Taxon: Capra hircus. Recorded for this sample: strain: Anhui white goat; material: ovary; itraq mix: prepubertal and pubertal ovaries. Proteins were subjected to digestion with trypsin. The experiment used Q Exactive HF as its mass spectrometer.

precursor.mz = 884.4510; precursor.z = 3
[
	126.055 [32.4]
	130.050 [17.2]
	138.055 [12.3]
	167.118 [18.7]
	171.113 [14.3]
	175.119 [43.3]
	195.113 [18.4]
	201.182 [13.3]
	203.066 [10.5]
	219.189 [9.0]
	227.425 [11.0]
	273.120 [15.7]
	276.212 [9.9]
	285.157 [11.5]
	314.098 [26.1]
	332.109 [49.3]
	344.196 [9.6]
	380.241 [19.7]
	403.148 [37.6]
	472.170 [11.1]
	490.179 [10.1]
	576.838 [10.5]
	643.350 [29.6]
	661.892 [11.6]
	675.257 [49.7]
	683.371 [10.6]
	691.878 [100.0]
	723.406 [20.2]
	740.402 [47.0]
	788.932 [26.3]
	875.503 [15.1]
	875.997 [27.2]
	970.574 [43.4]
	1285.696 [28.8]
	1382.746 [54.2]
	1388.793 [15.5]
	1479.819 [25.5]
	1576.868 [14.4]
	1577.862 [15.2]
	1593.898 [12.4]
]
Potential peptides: {"[Acetyl]-SSDASQGVVTTPPPPSMPHK[iTRAQ8plex]ER": 0.99}
PTMs: acetylation on the N-terminus and an iTRAQ 8-plex tag on K20; Theoretical neutral mass: 2650.3328 Da; Precursor mass error: -0.6 ppm; Bonds covered: 11 of 21; Source protein: Adducin 3 (ADD3, A0A452FCB9); Residues: 2-23; Observed mass: 2650.331 Da; Order not fixed by the main ion series: S2-D3, Q6-G7, V8-T11, P15-M17, P18-E21
Peak identities: 130.05 -> b1; 167.12 -> int(PP-CO); 175.12 -> y1; 195.11 -> int(PP); 203.07 -> int(SD); 273.12 -> int(SQG); 285.16 -> int(QGV); 314.10 -> b3-H2O; 332.11 -> b3; 403.15 -> b4; 472.17 -> b5-H2O; 490.18 -> b5; 643.35 -> y8^2+; 675.26 -> b7; 683.37 -> y9-NH3^2+; 691.88 -> y9^2+; 740.40 -> y10^2+; 788.93 -> y11^2+; 970.57 -> y5; 1285.70 -> y8; 1382.75 -> y9; 1479.82 -> y10; 1576.87 -> y11; 1577.86 -> y11 isotope